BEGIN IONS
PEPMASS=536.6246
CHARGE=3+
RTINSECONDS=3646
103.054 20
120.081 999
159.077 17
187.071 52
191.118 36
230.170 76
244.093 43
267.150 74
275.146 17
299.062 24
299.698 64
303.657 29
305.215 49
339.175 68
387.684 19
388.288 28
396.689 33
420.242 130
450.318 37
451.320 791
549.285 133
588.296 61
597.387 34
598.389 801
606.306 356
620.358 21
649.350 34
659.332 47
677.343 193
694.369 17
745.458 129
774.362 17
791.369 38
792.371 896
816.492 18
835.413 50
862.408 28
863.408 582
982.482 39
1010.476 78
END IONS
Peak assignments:
451.320	y1 +K(tmtpro)
598.389	y2 +F
299.698	y2^2
745.458	y3 +F
816.492	y4 +A
420.242	b1 +(tmtpro)-D
549.285	b2 +E
606.306	b3 +G
677.343	b4 +A
792.371	b5 +N(deam)
863.408	b6 +A
1010.476	b7 +F
588.296	b3-H2O
659.332	b4-H2O
774.362	b5-H2O
649.350	a4
835.413	a6
982.482	a7
159.077	int EG-CO
187.071	int EG
244.093	int GAN(deam)
120.081	immonium F
305.215	intact tag
Proposed sequence: (tmtpro)-DEGAN(deam)AFFK(tmtpro)
Chance of being right: 99%
Elemental formula: C61[13C]14H112N12[15N]4O22 | Share of listed intensity explained: 90% | Source protein: ADP/ATP translocase 1 (Slc25a4, P48962) | Order taken from the database: none

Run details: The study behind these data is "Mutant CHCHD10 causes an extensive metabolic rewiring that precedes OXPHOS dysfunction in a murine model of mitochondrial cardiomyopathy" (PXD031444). Sample species: Mus musculus. Sample conditions: material: heart. Protein digestion was performed with trypsin. Instrument = Orbitrap Fusion Lumos; fragmentation = HCD.